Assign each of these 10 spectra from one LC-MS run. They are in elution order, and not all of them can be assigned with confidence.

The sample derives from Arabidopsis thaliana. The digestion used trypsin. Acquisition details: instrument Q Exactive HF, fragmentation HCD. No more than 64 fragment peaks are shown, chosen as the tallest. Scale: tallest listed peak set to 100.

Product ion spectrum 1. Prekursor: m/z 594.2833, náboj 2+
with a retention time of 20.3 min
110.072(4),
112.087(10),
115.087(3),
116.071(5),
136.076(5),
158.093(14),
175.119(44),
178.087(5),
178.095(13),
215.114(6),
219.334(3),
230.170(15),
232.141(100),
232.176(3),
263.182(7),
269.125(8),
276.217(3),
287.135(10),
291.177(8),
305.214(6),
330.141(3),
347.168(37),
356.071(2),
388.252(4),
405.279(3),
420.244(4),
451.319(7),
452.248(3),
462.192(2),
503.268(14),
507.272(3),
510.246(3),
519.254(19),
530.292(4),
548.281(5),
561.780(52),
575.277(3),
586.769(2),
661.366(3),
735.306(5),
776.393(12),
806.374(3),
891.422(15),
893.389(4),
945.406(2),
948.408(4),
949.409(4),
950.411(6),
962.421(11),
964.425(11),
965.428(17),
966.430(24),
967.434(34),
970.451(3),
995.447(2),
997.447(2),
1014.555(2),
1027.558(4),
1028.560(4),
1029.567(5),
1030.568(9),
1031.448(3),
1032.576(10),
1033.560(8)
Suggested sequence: (+304.21)-M(+15.99)C(+57.02)LDDGR with an M+1 precursor - 50% or (+304.21)-M(+15.99)C(+57.02)IDDGR with an M+1 precursor - 50%
Mass alone cannot separate the I and L versions.
Observed mass: 1186.552 Da (M+1 peak)
What each peak is for the first candidate: {"175.119": "y1", "232.141": "y2", "347.168": "y3", "462.192": "y4", "575.277": "y5", "735.306": "y6", "452.248": "b1", "158.093": "y1-NH3", "215.114": "y2-NH3", "330.141": "y3-NH3", "548.281": "b2-CH4SO", "661.366": "b3-CH4SO", "776.393": "b4-CH4SO", "891.422": "b5-CH4SO", "561.780": "parent-CH4SO 2+", "112.087": "imm R-NH3", "305.214": "cleaved tag"}

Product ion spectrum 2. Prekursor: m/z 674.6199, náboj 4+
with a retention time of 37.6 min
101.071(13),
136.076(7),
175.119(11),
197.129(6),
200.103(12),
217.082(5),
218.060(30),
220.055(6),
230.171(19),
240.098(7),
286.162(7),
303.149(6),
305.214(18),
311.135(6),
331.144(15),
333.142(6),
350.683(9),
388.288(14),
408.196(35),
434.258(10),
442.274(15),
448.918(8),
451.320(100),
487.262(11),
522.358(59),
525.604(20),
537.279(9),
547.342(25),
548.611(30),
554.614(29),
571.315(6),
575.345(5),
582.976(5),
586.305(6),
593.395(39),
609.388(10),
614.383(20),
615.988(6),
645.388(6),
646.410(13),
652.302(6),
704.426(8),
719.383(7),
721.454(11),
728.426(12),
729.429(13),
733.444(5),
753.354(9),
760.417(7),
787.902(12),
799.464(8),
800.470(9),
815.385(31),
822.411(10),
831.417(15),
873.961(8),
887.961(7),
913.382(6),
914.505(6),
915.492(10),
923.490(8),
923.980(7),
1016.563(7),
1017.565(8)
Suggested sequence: (+304.21)-HEEDPK(+304.21)DDSIAQQAAK(+304.21) with an M+1 precursor - 99%
Observed mass: 2694.450 Da (M+1 peak)
What each peak is: {"451.320": "y1", "522.358": "y2", "593.395": "y3", "721.454": "y4", "442.274": "b1", "571.315": "b2", "286.162": "b2 2+", "350.683": "b3 2+", "815.385": "b4", "408.196": "b4 2+", "448.918": "b6 3+", "487.262": "b7 3+", "787.902": "b8 2+", "525.604": "b8 3+", "831.417": "b9 2+", "554.614": "b9 3+", "887.961": "b10 2+", "615.988": "b11 3+", "704.426": "y4-NH3", "822.411": "b9-H2O 2+", "200.103": "internal AQ", "645.388": "internal DPK(+304.21)", "760.417": "internal DPK(+304.21)D", "101.071": "imm Q", "305.214": "cleaved tag"}

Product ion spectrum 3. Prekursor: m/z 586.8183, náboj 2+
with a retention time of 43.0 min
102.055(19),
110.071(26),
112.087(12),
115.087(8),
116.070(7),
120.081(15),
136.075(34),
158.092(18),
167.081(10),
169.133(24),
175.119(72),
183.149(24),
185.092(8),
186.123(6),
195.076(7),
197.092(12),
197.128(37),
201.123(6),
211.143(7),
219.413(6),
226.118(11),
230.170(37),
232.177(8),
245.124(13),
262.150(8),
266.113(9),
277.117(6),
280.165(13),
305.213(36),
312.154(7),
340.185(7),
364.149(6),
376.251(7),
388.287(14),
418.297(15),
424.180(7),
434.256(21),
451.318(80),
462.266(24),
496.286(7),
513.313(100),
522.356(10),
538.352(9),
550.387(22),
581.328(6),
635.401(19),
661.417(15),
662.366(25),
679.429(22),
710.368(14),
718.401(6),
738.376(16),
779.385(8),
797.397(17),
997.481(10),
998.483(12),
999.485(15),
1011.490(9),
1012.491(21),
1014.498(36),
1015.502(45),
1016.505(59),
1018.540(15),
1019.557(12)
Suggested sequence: (+304.21)-EFESISR with an M+1 precursor - 99%
Observed mass: 1171.622 Da (M+1 peak)
What each peak is: {"175.119": "y1", "262.150": "y2", "462.266": "y4", "738.376": "y6", "434.256": "b1", "581.328": "b2", "710.368": "b3", "797.397": "b4", "158.092": "y1-NH3", "245.124": "y2-NH3", "779.385": "b4-H2O", "102.055": "imm E", "112.087": "imm R-NH3", "120.081": "imm F", "305.213": "cleaved tag"}

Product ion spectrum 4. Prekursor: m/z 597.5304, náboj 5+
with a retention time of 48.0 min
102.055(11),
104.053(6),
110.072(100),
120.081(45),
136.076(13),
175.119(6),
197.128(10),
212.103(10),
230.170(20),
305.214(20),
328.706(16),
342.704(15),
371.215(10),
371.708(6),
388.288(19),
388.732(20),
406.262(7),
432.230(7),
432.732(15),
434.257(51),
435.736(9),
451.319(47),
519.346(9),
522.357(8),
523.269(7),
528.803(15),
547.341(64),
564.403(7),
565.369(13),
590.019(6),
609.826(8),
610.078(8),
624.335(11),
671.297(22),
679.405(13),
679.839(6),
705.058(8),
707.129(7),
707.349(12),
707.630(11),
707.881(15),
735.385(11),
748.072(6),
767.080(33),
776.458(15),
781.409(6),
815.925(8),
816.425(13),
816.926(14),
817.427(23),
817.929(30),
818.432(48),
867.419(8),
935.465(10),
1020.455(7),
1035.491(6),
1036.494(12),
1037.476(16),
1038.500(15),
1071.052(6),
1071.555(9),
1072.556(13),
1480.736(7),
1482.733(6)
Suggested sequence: (+304.21)-ELHGESEEERVK(+304.21)EEEIK(+304.21) with an M+1 precursor - 99%
Observed mass: 2982.616 Da (M+1 peak)
What each peak is: {"451.319": "y1", "564.403": "y2", "590.019": "y9 3+", "705.058": "y12 3+", "748.072": "y13 3+", "767.080": "y14 3+", "434.257": "b1", "547.341": "b2", "342.704": "b3 2+", "371.215": "b4 2+", "435.736": "b5 2+", "1072.556": "b13-NH3 2+", "406.262": "a1", "519.346": "a2", "102.055": "imm E", "110.072": "imm H", "305.214": "cleaved tag"}

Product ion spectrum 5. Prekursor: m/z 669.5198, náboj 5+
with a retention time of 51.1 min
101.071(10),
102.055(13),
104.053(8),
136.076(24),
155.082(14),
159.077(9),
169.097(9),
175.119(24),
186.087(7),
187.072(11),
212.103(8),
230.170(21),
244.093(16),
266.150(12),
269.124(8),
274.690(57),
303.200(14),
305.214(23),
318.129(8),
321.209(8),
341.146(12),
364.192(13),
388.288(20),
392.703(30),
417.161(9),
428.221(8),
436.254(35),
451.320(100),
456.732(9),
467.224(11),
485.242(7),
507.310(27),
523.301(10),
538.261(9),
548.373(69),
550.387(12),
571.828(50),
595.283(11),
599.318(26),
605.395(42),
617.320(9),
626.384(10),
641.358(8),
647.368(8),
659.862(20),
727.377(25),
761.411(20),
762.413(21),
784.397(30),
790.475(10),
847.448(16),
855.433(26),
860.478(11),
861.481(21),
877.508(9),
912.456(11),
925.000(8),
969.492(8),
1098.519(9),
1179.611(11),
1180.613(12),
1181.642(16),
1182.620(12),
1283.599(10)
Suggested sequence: (+304.21)-MYQGAGGEAGGPGASGMDDDAPPASGGAGPK(+304.21) with an M+2 precursor - 99%
Observed mass: 3342.563 Da (M+2 peak)
What each peak is: {"451.320": "y1", "548.373": "y2", "274.690": "y2 2+", "605.395": "y3", "303.200": "y3 2+", "790.475": "y6", "877.508": "y7", "523.301": "y9 2+", "571.828": "y10 2+", "436.254": "b1", "599.318": "b2", "727.377": "b3", "784.397": "b4", "855.433": "b5", "912.456": "b6", "1098.519": "b8", "1283.599": "b11", "860.478": "y7-NH3", "155.082": "internal GP", "159.077": "internal AS", "169.097": "internal AP", "186.087": "internal QG", "187.072": "internal GE", "212.103": "internal GGP", "244.093": "internal GGE", "266.150": "internal APP", "269.124": "internal GGPG", "467.224": "internal PPASGG", "101.071": "imm Q", "102.055": "imm E", "104.053": "imm M", "136.076": "imm Y", "305.214": "cleaved tag", "861.481": "y7-NH3 M+1"}

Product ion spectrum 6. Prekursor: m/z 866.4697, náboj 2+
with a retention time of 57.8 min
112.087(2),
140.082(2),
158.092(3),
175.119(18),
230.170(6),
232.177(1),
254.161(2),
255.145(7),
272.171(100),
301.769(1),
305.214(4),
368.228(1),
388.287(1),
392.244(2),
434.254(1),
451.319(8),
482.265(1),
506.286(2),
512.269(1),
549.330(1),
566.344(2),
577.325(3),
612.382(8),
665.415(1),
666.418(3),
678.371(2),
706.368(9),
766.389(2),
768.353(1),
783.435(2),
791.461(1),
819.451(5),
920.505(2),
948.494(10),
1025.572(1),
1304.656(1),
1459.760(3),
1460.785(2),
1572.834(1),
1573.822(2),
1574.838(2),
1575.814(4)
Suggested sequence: (+304.21)-SNAELEPSVLDPR with an M+1 precursor - 99%
Observed mass: 1730.925 Da (M+1 peak)
What each peak is: {"175.119": "y1", "272.171": "y2", "783.435": "y7", "392.244": "b1", "506.286": "b2", "577.325": "b3", "706.368": "b4", "819.451": "b5", "948.494": "b6", "1459.760": "b11", "158.092": "y1-NH3", "254.161": "y2-H2O", "255.145": "y2-NH3", "549.330": "a3", "678.371": "a4", "791.461": "a5", "920.505": "a6", "512.269": "internal PSVLD", "112.087": "imm R-NH3", "305.214": "cleaved tag"}

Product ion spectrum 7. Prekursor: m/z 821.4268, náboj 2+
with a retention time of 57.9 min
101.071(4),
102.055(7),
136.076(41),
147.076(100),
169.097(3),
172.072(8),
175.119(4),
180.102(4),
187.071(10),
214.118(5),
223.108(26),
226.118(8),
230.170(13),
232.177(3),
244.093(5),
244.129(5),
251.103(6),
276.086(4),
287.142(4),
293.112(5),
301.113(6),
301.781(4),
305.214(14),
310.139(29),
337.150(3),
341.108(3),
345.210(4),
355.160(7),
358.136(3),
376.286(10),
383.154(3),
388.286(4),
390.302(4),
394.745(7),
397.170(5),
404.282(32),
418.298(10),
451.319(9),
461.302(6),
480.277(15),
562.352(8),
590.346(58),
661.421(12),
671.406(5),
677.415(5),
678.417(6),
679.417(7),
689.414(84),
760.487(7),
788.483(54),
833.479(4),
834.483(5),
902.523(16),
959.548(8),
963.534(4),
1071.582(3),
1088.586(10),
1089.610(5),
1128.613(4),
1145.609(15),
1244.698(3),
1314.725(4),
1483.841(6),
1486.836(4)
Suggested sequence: (+304.21)-VGEVVNGEGVSYQ with an M+1 precursor - 99%
Observed mass: 1640.839 Da (M+1 peak)
What each peak is: {"147.076": "y1", "310.139": "y2", "397.170": "y3", "404.282": "b1", "461.302": "b2", "590.346": "b3", "689.414": "b4", "788.483": "b5", "902.523": "b6", "959.548": "b7", "1088.586": "b8", "1145.609": "b9", "293.112": "y2-NH3", "671.406": "b4-H2O", "376.286": "a1", "562.352": "a3", "661.421": "a4", "760.487": "a5", "172.072": "internal NG", "187.071": "internal GE", "214.118": "internal VN", "223.108": "internal SY-CO", "226.118": "internal GVS-H2O", "244.093": "internal GEG", "244.129": "internal GVS", "251.103": "internal SY", "301.113": "internal NGE", "358.136": "internal NGEG", "101.071": "imm Q", "102.055": "imm E", "136.076": "imm Y", "305.214": "cleaved tag"}

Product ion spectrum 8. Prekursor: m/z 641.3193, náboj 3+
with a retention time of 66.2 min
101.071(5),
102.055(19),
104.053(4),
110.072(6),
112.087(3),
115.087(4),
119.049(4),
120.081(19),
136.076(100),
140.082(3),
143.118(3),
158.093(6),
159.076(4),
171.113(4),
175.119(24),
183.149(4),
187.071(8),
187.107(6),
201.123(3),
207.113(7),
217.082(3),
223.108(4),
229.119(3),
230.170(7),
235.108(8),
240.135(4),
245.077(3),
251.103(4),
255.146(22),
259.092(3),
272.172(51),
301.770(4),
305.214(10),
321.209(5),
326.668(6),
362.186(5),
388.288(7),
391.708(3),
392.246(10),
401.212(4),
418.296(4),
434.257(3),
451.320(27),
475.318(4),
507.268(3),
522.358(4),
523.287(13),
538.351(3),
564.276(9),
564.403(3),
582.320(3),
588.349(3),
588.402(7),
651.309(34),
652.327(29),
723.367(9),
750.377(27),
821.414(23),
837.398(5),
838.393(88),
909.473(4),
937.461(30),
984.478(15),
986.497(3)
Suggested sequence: (+304.21)-SMEADVYAVSYEPR with an M+1 precursor - 99%
Observed mass: 1920.936 Da (M+1 peak)
What each peak is: {"175.119": "y1", "272.172": "y2", "401.212": "y3", "564.276": "y4", "651.309": "y5", "750.377": "y6", "821.414": "y7", "984.478": "y8", "392.246": "b1", "523.287": "b2", "652.327": "b3", "723.367": "b4", "838.393": "b5", "937.461": "b6", "158.093": "y1-NH3", "255.146": "y2-NH3", "143.118": "internal AV-CO", "159.076": "internal AD-CO", "171.113": "internal AV", "187.071": "internal AD", "187.107": "internal VS", "207.113": "internal YA-CO", "223.108": "internal SY-CO", "235.108": "internal YA", "251.103": "internal SY", "102.055": "imm E", "104.053": "imm M", "112.087": "imm R-NH3", "136.076": "imm Y", "305.214": "cleaved tag"}

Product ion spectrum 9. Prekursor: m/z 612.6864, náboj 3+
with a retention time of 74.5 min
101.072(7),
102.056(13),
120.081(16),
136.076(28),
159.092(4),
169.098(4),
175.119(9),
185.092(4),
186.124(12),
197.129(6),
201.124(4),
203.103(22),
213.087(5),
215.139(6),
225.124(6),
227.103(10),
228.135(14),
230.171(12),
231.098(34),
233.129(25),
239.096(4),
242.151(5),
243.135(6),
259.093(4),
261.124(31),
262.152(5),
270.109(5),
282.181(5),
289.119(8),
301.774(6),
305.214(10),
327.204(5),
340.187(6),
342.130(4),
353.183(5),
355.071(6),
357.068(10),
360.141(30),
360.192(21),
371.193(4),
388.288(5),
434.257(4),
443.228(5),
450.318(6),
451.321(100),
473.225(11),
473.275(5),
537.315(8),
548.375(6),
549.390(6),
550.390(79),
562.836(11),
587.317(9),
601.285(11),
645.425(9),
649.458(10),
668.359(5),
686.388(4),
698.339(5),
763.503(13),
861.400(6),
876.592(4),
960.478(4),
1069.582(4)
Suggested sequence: TEELQPYVLNVVK(+304.21) - 99%
Error: +0.5 ppm
Observed mass: 1835.037 Da
What each peak is: {"451.321": "y1", "550.390": "y2", "649.458": "y3", "763.503": "y4", "876.592": "y5", "231.098": "b2", "360.141": "b3", "473.225": "b4", "601.285": "b5", "698.339": "b6", "861.400": "b7", "960.478": "b8", "213.087": "b2-H2O", "342.130": "b3-H2O", "203.103": "a2", "215.139": "internal EL-CO", "225.124": "internal EL-H2O", "228.135": "internal LN", "233.129": "internal PY-CO", "242.151": "internal LQ", "243.135": "internal EL", "259.093": "internal EE", "261.124": "internal PY", "327.204": "internal VLN", "353.183": "internal ELQ-H2O", "360.192": "internal PYV", "371.193": "internal ELQ", "473.275": "internal PYVL", "587.317": "internal PYVLN", "686.388": "internal PYVLNV", "101.072": "imm Q", "102.056": "imm E", "136.076": "imm Y", "305.214": "cleaved tag"}

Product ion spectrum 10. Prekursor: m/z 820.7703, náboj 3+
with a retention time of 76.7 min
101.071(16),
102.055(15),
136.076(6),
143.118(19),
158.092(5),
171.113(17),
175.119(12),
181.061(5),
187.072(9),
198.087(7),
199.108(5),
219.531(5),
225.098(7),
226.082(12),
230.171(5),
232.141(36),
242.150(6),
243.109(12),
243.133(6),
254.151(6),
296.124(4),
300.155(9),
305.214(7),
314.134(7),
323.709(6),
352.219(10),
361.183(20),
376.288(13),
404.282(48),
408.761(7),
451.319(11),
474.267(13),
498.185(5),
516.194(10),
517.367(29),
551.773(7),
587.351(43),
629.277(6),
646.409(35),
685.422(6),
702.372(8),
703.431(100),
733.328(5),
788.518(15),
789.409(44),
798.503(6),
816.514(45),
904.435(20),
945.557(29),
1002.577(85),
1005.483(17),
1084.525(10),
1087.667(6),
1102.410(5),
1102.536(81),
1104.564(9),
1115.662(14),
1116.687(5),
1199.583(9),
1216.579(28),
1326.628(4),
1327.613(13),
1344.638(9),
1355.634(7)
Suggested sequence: (+304.21)-VLEGLEGIQNPTDSDLIEGR with an M+1 precursor - 99%
Observed mass: 2459.289 Da (M+1 peak)
What each peak is: {"175.119": "y1", "232.141": "y2", "361.183": "y3", "474.267": "y4", "587.351": "y5", "702.372": "y6", "789.409": "y7", "904.435": "y8", "1005.483": "y9", "1102.536": "y10", "551.773": "y10 2+", "1216.579": "y11", "1344.638": "y12", "404.282": "b1", "517.367": "b2", "646.409": "b3", "703.431": "b4", "816.514": "b5", "945.557": "b6", "1002.577": "b7", "1115.662": "b8", "158.092": "y1-NH3", "1084.525": "y10-H2O", "1326.628": "y12-H2O", "1327.613": "y12-NH3", "685.422": "b4-H2O", "798.503": "b5-H2O", "376.288": "a1", "788.518": "a5", "1087.667": "a8", "143.118": "internal GL-CO", "171.113": "internal GL", "187.072": "internal EG", "199.108": "internal PT", "242.150": "internal IQ", "243.109": "internal QN", "243.133": "internal LE", "296.124": "internal PTD-H2O", "300.155": "internal LEG", "314.134": "internal PTD", "516.194": "internal PTDSD", "629.277": "internal PTDSDL", "101.071": "imm Q", "102.055": "imm E", "305.214": "cleaved tag"}